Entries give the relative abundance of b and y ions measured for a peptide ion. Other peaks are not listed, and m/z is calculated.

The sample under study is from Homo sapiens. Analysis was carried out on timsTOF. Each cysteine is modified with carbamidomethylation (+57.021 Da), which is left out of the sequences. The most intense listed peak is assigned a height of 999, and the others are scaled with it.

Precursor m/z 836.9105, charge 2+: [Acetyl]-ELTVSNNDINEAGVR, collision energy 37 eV
```text
386.1922	999 = b3
987.4854	684 = y9
331.2088	614 = y3
645.3315	614 = y6
402.2459	578 = y4
572.2926	553 = b5
1388.6764	446 = y13
285.1445	416 = b2
1287.6288	370 = y12
873.4424	365 = y8
485.2606	294 = b4
531.2885	294 = y5
1101.5283	284 = y10
800.3785	274 = b7
1142.5323	269 = b10
1028.4895	254 = b9
758.4155	218 = y7
1188.5603	213 = y11
1271.5750	203 = b11
915.4054	167 = b8
```

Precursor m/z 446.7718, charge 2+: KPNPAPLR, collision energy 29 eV
```text
553.3456	999 = y5
764.4413	692 = y7
667.3886	632 = y6
456.2929	197 = y4
385.2558	191 = y3
508.2878	102 = b5
718.4246	97 = b7
226.1550	63 = b2
```

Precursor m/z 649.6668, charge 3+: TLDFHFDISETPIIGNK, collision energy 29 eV
```text
641.3981	999 = y6
321.2027	586 = y6(2+)
761.3617	530 = b6
989.4727	524 = b8
603.2773	514 = b10(2+)
614.2933	514 = b5
544.3453	502 = y5
318.1772	447 = y3
371.7265	441 = y7(2+)
735.8830	435 = y13(2+)
538.7560	430 = b9(2+)
866.9307	396 = y15(2+)
431.2613	363 = y4
742.4457	312 = y7
923.4727	312 = y16(2+)
1076.5048	296 = b9
871.4883	279 = y8
1205.5474	246 = b10
958.5204	234 = y9
1306.5950	212 = b11
876.3887	190 = b7
```

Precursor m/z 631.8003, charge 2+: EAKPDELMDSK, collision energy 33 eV
```text
934.4186	999 = y8
234.1448	134 = y2
1029.4557	122 = b9
783.3883	113 = b7
722.3389	112 = y6
593.2963	91 = y5
329.1819	91 = b3
426.2347	82 = b4
1062.5135	79 = y9
349.1718	70 = y3
541.2617	68 = b5
480.2122	57 = y4
670.3043	52 = b6
837.3658	39 = y7
914.4288	38 = b8
1116.4878	29 = b10
1133.5507	23 = y10
```

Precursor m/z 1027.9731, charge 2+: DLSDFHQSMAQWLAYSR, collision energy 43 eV
```text
715.3046	999 = b6
923.4734	883 = y7
1125.5510	775 = y9
795.4148	679 = y6
496.2514	584 = y4
994.5105	510 = y8
1340.6416	482 = y11
425.2143	469 = y3
843.3632	455 = b7
1446.6107	455 = b12
1260.5314	435 = b11
609.3355	347 = y5
578.2457	251 = b5
431.1772	238 = b4
1212.5830	211 = y10
```

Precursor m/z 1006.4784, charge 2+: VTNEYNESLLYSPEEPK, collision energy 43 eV
```text
686.3356	999 = y6
444.2089	993 = b4
849.3989	934 = y7
599.3035	880 = y5
315.1663	678 = b3
850.3577	511 = b7
1162.5990	452 = y10
607.2722	446 = b5
962.4829	351 = y8
937.3898	345 = b8
373.2082	339 = y3
1050.4739	333 = b9
1291.6416	333 = y11
1326.6212	321 = b11
1697.7905	285 = y14
1405.6846	262 = y12
1568.7479	232 = y13
721.3151	196 = b6
1075.5670	196 = y9
1163.5579	178 = b10
1413.6532	172 = b12
```

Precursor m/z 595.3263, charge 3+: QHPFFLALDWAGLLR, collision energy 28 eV
```text
358.2161	999 = y6(2+)
529.3456	933 = y5
663.8351	493 = b11(2+)
711.4006	475 = y12(2+)
458.3085	403 = y4
954.5196	361 = b8
401.2871	313 = y3
715.4250	295 = y6
510.2459	277 = b4
841.4355	235 = b7
943.5359	229 = y8
830.4519	199 = y7
```

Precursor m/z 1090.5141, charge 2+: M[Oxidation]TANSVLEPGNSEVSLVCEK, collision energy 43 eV
```text
733.3549	999 = b7
862.3975	999 = b8
648.3385	938 = y5
434.1704	860 = b4
1318.6307	860 = y12
620.2708	845 = b6
1659.8258	845 = y15
436.1860	615 = y3
1447.6733	538 = y13
```

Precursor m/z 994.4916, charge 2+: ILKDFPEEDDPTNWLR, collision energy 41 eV
```text
288.2030	999 = y2
617.3657	802 = b5
714.4185	745 = b6
1371.6176	655 = y11
470.2973	508 = b4
1299.6104	508 = b11
1202.5576	369 = b10
786.4257	254 = y6
1274.5648	237 = y10
```

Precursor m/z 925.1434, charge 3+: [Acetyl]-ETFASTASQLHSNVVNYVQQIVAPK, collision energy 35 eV
```text
523.3057	999 = y9(2+)
608.2856	694 = b11(2+)
1060.0082	672 = b19(2+)
1301.6848	627 = y24(2+)
758.3574	611 = b14(2+)
273.1081	605 = b2
1258.7155	605 = y11
244.1656	572 = y2
315.2027	555 = y3
1177.6268	533 = y22(2+)
905.0045	522 = y16(2+)
1012.5498	500 = y18(2+)
807.8915	477 = b15(2+)
629.8613	439 = y11(2+)
491.2137	422 = b4
580.3271	416 = y10(2+)
882.5407	411 = y8
1142.1083	405 = y21(2+)
1265.6322	389 = b23(2+)
864.9130	377 = b16(2+)
1048.0684	372 = y19(2+)
420.1765	361 = b3
578.2457	361 = b5
679.3956	344 = y12(2+)
750.3304	339 = b7
1045.6040	339 = y9
414.2711	333 = y4
995.9789	328 = b18(2+)
1251.1610	328 = y23(2+)
679.2933	322 = b6
783.4723	322 = y7
946.4447	311 = b17(2+)
1230.1136	294 = b22(2+)
837.3625	278 = b8
1098.5922	272 = y20(2+)
1515.7074	250 = b14
1124.0375	233 = b20(2+)
708.8231	205 = b13(2+)
1159.6470	200 = y10
1180.5795	189 = b21(2+)
965.4211	183 = b9
```

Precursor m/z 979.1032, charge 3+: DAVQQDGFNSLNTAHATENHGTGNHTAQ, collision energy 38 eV
```text
542.2569	999 = b5
980.9465	856 = y19(2+)
414.1983	785 = b4
880.8884	744 = y17(2+)
714.3053	683 = b7
737.8245	683 = y14(2+)
1325.5848	652 = y25(2+)
1037.9679	591 = y20(2+)
1261.5557	591 = y24(2+)
1140.0128	550 = y22(2+)
657.2839	510 = b6
975.4166	449 = b9
```

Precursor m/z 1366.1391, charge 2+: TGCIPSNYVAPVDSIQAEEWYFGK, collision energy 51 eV
```text
1668.7904	999 = y14
992.4506	947 = b9
432.1911	937 = b4
893.3822	739 = b8
1029.4677	739 = y8
616.2759	718 = b6
529.2439	677 = b5
1357.6423	677 = y11
319.1071	562 = b3
1063.4877	500 = b10
730.3188	395 = b7
1157.5262	395 = y9
829.3879	375 = y6
1374.6359	343 = b13
351.2027	323 = y3
700.3453	312 = y5
```

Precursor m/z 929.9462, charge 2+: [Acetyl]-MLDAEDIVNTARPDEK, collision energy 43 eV
```text
929.4285	999 = b8
930.4639	954 = y8
473.2065	873 = b4
715.3734	747 = y6
830.3600	657 = b7
488.2351	639 = y4
602.2490	594 = b5
1142.6165	585 = y10
402.1693	576 = b3
287.1424	558 = b2
644.3362	486 = y5
717.2760	450 = b6
1572.7500	450 = y14
816.4210	378 = y7
1029.5323	378 = y9
```